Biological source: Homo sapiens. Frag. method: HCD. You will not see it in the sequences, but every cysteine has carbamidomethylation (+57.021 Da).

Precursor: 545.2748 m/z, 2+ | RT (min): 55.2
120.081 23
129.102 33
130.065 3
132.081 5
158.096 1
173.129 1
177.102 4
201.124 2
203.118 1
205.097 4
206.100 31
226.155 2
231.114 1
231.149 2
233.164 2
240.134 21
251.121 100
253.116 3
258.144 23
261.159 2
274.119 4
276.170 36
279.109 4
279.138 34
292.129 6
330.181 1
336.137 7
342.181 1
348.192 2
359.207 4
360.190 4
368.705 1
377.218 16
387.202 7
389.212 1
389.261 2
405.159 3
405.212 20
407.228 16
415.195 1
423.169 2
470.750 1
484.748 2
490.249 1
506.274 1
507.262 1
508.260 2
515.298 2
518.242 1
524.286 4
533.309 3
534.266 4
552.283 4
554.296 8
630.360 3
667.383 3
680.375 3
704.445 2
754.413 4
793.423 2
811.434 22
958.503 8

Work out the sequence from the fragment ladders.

Neutral precursor mass: 1088.535 Da, from m/z 545.2748 at charge 2+.

Take water plus a proton (19.018) as the start and read the y series from the C-terminus:
y ion 407.228: +388.210 = a gap, left open
y ion 554.296: +147.068 = F
y ion 667.383: +113.087 = L/I
y ion 754.413: +87.030 = S
y ion 811.434: +57.021 = G
y ion 958.503: +147.069 = F
Delta (MH+ - last y): 131.04 = M

b fragments, read from the N-terminus, starting with one proton (1.007):
b ion 336.137: +335.130 = a gap, left open
b ion 423.169: +87.032 = S

That gives MFGSLF<388.210>; these steps do not settle the rest. Leu and Ile weigh the same, so both are written L.

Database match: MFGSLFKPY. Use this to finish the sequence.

Gap 388.210 -> KPY (388.211)
Whole peptide: calculated 1088.536 Da, measured 1088.535.

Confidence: 99%
Peak annotations:
ion	m/z
imm(F)	120.081
int. SL-CO	173.129
int. FG-CO	177.102
int. SL	201.124
int. FG	205.097
int. KP	226.155
int. LF-CO	233.164
int. GSL-H2O	240.134
a(2)	251.121
int. GSL	258.144
int. LF	261.159
int. FGS-H2O	274.119
int. FK	276.170
int. FGS	292.129
int. SLF-H2O	330.181
b(3)	336.137
int. SLF	348.192
y(6)-H2O²⁺	368.705
b(4)-H2O	405.159
int. FGSL	405.212
y(3)	407.228
b(4)	423.169
y(8)-H2O²⁺	470.750
b(5)-H2O	518.242
y(4)	554.296
y(5)	667.383
y(6)	754.413
y(7)-H2O	793.423
y(7)	811.434
y(8)	958.503